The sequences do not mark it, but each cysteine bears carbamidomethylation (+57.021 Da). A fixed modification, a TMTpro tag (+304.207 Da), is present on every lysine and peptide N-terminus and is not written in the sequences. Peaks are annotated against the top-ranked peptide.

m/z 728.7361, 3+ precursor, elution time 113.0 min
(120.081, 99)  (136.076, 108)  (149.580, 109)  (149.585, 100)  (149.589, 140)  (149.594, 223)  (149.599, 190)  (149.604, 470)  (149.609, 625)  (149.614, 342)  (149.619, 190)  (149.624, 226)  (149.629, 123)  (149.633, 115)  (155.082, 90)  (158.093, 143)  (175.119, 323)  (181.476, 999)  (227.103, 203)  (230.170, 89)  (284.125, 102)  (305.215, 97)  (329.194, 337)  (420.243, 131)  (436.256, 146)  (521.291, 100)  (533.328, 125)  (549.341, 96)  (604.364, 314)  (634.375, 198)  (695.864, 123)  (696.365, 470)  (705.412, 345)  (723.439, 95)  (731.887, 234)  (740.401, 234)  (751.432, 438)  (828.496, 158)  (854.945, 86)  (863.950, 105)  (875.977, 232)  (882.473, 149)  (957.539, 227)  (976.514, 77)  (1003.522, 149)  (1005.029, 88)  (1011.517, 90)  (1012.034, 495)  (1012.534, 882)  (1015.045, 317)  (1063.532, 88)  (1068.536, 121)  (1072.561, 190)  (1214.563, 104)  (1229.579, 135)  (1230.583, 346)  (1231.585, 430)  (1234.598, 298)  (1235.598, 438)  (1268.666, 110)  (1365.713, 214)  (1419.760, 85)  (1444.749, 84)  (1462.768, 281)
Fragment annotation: {"y1 +R": 175.12, "y8": 828.50, "y9 +E": 957.54, "y10 +D": 1072.56, "y14(2+)": 740.40, "y17(2+) +SLA": 875.98, "b2 +ES": 521.29, "b3 +L": 634.38, "b4 +A": 705.41, "b14(2+)": 863.95, "y1-17": 158.09, "y12-17": 1268.67, "y13-17": 1365.71, "y14-17": 1462.77, "y14-17(2+)": 731.89, "b14-18(2+)": 854.95, "whole tag": 305.22}
Hits:
- ESLAPPGRDEVPSSLLGR	99%
Modifications: only the fixed ones
Mass error: -0.3 ppm
Protein: Glucocorticoid receptor (Nr3c1, P06537)
Protein's organism: Mus musculus
Measured neutral mass: 2183.186 Da
Residues whose order the peaks leave open: P5-R8, V11-S14, L15-G17

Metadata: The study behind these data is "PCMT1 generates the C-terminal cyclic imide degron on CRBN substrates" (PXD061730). Species listed for the study: Homo sapiens and Mus musculus. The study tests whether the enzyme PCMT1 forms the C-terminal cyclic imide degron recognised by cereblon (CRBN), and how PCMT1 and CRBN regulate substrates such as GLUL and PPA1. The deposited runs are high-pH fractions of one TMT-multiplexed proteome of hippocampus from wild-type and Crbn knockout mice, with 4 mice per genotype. The sample: run type: fraction series; material: hippocampus; tmt channels: wild type and Crbn knockout mice (4 each); fraction: 4. Digestion of the proteins employed trypsin. Instrument = Orbitrap Eclipse; fragmentation = HCD.